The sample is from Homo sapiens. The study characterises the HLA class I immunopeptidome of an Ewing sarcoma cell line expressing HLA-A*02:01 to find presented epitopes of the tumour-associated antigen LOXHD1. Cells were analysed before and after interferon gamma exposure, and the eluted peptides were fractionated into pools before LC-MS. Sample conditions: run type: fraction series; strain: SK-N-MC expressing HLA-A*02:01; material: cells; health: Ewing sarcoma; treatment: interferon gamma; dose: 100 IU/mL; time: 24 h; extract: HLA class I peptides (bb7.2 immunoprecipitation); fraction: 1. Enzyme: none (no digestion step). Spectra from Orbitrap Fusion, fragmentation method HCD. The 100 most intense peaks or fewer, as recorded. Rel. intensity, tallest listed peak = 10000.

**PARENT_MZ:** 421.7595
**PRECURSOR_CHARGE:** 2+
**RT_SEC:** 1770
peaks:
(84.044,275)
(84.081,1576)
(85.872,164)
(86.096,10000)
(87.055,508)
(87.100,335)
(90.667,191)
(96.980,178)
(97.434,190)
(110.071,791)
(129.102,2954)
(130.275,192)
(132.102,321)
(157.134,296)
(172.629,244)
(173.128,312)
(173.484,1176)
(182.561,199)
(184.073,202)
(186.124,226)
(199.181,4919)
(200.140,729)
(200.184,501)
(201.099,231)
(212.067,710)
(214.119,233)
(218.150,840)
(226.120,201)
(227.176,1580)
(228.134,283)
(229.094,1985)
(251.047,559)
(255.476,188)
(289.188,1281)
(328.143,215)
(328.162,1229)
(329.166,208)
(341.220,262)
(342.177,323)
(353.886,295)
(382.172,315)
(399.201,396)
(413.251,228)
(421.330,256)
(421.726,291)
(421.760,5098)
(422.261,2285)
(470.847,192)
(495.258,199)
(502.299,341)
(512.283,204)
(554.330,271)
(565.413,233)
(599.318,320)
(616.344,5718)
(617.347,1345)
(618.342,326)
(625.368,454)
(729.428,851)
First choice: LINNVAKA
Certainty: 0.98
Chemical formula: C37H67N11O11; Share of listed intensity explained: 79%; Backbone bonds with an ion: 5 of 7
Identified fragments: [(218.15, "y2"), (289.19, "y3"), (502.30, "y5"), (616.34, "y6"), (729.43, "y7"), (227.18, "b2"), (341.22, "b3"), (554.33, "b5"), (625.37, "b6"), (200.14, "y2-18"), (599.32, "y6-17"), (199.18, "a2"), (421.76, "p^2+"), (186.12, "internal NV-28"), (201.10, "internal NN-28"), (214.12, "internal NV"), (228.13, "internal IN"), (229.09, "internal NN"), (328.16, "internal NNV"), (342.18, "internal INN"), (399.20, "internal NNVA"), (413.25, "internal NVAK"), (84.08, "imm(K-17)"), (86.10, "imm(L/I)"), (87.06, "imm(N)"), (87.10, "imm(L/I) isotope"), (200.18, "a2 isotope"), (329.17, "internal NNV isotope"), (422.26, "p^2+ isotope"), (617.35, "y6 isotope")]